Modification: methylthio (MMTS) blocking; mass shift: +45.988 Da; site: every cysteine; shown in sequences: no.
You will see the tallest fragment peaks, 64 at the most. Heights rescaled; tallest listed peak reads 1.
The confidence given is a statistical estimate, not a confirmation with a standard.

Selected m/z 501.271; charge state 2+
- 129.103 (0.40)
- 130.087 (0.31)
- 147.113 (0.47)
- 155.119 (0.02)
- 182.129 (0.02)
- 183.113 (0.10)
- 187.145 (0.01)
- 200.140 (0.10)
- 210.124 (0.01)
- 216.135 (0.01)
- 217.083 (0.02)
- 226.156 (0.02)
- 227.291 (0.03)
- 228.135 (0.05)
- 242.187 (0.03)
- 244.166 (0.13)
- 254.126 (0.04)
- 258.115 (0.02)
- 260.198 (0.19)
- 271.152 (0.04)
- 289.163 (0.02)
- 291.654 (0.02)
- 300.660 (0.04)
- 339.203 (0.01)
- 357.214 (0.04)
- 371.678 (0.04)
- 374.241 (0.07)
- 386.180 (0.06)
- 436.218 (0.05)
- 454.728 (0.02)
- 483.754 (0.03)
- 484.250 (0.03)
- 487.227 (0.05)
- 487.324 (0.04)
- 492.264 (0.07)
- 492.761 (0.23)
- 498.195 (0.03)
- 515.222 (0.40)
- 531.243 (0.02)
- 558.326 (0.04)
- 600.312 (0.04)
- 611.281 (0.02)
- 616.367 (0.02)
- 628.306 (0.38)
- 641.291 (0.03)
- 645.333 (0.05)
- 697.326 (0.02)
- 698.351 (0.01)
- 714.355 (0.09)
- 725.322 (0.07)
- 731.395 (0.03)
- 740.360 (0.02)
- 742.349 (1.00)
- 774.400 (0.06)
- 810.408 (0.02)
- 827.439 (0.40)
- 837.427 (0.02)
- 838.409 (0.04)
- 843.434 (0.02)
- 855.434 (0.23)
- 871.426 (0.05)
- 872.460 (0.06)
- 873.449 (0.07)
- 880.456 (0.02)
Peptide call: NRDEINLK, 99%
Mods: none; Elemental formula: C41H72N14O15; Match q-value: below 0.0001; Observed mass: 1000.527 Da
Assignments:
129.103 → y1-H2O
130.087 → y1-NH3
147.113 → y1
200.140 → int(IN-CO)
228.135 → int(IN)
242.187 → y2-H2O
244.166 → y4++
254.126 → b2-NH3
258.115 → b4++
260.198 → y2
271.152 → b2
357.214 → y3-NH3
371.678 → b6++
374.241 → y3
386.180 → b3
487.227 → a4
487.324 → y4
492.264 → precursor-H2O++
492.761 → precursor-NH3++
498.195 → b4-NH3
515.222 → b4
600.312 → a5
611.281 → b5-NH3
616.367 → y5
628.306 → b5
714.355 → a6
725.322 → b6-NH3
731.395 → y6
742.349 → b6
827.439 → a7
837.427 → b7-H2O
838.409 → b7-NH3
855.434 → b7

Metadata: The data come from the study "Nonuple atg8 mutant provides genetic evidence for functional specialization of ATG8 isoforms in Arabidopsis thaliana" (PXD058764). The origin of the sample is Arabidopsis thaliana. Sample conditions: strain: Col-0; material: seedlings, 7-day-old; extract: streptavidin pull-down of biotinylated proteins, on-bead trypsin digest. Protein cleavage by trypsin. The mass spectrometer used was Orbitrap Exploris 480, with HCD as the fragmentation method.